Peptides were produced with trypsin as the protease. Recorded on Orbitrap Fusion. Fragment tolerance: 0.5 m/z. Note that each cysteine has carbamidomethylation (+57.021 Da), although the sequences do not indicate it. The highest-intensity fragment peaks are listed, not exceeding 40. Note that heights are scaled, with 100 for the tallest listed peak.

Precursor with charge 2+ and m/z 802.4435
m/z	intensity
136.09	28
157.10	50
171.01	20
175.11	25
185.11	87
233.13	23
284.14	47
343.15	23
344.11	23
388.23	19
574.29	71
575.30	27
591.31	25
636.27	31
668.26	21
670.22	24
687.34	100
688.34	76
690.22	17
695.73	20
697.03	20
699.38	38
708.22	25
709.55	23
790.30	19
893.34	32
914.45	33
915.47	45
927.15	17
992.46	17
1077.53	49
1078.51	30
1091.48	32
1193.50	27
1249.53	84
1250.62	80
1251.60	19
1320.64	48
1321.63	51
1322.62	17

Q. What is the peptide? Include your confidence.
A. AIVAGDYNILSVNVR
Reliability: 0.99

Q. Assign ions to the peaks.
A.
- immonium Y, 136.09
- a2, 157.10
- y1, 175.11
- b2, 185.11
- b3, 284.14
- y3, 388.23
- y5, 574.29
- y5 13C, 575.30
- y6, 687.34
- b7, 690.22
- y8, 914.45
- y9, 1077.53
- y9 13C, 1078.51
- y11, 1249.53
- y11 13C, 1250.62
- y12, 1320.64

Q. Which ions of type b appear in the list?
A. b2, b3 and b7.